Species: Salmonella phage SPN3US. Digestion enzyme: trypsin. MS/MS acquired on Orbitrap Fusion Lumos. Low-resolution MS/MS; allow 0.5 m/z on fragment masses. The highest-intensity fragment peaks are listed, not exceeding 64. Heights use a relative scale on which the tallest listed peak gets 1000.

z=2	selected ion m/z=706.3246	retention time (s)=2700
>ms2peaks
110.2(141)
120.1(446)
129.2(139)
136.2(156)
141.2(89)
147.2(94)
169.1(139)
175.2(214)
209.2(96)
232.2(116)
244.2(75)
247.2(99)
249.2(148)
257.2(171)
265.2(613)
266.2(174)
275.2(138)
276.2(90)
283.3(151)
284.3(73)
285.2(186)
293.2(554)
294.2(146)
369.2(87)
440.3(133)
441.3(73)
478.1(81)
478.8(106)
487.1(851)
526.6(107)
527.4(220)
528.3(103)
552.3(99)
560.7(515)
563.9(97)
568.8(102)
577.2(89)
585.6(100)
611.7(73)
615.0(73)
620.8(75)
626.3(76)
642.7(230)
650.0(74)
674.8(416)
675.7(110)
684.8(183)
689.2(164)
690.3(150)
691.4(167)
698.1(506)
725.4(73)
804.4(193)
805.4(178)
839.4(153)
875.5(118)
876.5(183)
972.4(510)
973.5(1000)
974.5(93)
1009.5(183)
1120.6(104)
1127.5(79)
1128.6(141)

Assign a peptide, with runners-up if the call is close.
EYFPANYSAHGR
Confidence in the match: high

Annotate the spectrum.
y9(2+): 487.1
a2: 265.2
b2: 293.2
y10(2+): 560.7
y9 or b8: 972.4
imm F: 120.1
y5: 527.4
y1: 175.2
y7: 804.4
imm Y: 136.2
imm H: 110.2
b2-H2O: 275.2
b3 or y4: 440.3
y8: 875.5
y2: 232.2
y5 M+1: 528.3
y3: 369.2

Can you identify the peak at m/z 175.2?
The ion y1 gives the peak at m/z 175.2; it corresponds to the last residue (R), charge 1+.

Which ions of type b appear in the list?
b2.

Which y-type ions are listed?
y1, y2, y3, y5, y7, y8, y9 and y10.

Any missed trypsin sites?
No.